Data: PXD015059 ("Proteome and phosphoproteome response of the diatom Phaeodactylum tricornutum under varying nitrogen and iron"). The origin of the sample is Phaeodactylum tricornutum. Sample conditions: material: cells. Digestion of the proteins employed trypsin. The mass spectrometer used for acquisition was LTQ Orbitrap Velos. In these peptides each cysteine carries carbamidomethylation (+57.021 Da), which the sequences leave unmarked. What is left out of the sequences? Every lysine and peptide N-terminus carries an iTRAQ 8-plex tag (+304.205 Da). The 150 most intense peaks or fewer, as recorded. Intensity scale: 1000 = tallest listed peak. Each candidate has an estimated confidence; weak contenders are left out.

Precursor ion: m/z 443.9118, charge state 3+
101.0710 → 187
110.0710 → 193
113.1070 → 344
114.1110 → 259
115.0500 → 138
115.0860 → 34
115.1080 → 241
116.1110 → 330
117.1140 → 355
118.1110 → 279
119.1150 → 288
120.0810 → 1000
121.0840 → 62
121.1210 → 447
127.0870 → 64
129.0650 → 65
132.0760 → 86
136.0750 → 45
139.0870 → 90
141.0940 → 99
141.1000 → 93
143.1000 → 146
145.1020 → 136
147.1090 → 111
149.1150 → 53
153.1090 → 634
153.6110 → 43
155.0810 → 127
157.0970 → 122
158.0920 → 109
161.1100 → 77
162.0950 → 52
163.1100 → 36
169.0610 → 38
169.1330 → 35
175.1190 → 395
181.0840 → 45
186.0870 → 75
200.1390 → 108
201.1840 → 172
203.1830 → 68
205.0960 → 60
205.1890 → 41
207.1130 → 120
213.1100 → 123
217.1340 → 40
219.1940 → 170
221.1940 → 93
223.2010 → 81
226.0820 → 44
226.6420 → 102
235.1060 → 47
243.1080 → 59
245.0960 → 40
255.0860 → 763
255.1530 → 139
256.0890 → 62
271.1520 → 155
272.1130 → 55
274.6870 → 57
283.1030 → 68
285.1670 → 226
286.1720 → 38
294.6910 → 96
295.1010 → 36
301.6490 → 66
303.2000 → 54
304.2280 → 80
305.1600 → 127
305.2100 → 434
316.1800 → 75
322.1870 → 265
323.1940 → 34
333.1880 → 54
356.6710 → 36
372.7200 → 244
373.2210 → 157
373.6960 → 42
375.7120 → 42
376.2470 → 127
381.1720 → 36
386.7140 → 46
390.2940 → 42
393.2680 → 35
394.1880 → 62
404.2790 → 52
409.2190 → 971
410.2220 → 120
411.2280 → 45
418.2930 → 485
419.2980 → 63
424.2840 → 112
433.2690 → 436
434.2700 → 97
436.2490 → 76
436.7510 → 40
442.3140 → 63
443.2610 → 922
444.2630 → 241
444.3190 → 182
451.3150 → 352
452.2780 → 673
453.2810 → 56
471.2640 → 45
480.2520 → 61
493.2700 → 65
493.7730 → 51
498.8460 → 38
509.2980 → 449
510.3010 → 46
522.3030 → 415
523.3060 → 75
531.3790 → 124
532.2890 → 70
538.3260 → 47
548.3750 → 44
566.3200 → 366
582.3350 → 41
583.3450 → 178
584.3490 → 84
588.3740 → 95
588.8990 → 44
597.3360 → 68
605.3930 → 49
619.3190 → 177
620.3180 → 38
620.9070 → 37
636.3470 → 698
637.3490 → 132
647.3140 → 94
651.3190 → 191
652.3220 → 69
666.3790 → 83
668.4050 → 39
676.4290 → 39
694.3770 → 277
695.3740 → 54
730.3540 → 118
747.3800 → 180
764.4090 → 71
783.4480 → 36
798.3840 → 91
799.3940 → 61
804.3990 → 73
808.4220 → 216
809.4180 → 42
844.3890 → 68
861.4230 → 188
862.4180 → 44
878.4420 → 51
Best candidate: FGGQNLSFR (confidence 99%)
Chemical formula: C53[13C]7H92N17[15N]O16; Precursor mass error: -0.6 ppm; Matched intensity: 43%; Cleavages seen: 8 of 8; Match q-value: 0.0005; Protein match: CMP/dCMP-type deaminase domain-containing protein (PHATRDRAFT_46623, B7G1W7); Taxon: Phaeodactylum tricornutum; Observed mass: 1328.714 Da
Fragment assignments:
409.2190 → y3
636.3470 → y5
452.2780 → b1
509.2980 → b2
121.1210 → reporter ion
305.2100 → cleaved tag
522.3030 → y4
175.1190 → y1
566.3200 → b3
117.1140 → reporter ion
113.1070 → reporter ion
116.1110 → reporter ion
119.1150 → reporter ion
118.1110 → reporter ion
694.3770 → b4
322.1870 → y2
114.1110 → reporter ion
115.1080 → reporter ion
808.4220 → b5
861.4230 → y8-NH3
101.0710 → Q immonium
747.3800 → y6-NH3
619.3190 → y5-NH3
637.3490 → y5 isotope
305.1600 → y2-NH3
410.2220 → y3 isotope
424.2840 → a1
158.0920 → y1-NH3
523.3060 → y4 isotope
804.3990 → y7-NH3
764.4090 → y6
243.1080 → int GGQ
453.2810 → b1 isotope
695.3740 → b4 isotope
878.4420 → y8
538.3260 → a3
510.3010 → b2 isotope
411.2280 → y3 2nd isotope
809.4180 → b5 isotope
373.6960 → y6-H2O^2+
620.3180 → y5-NH3 isotope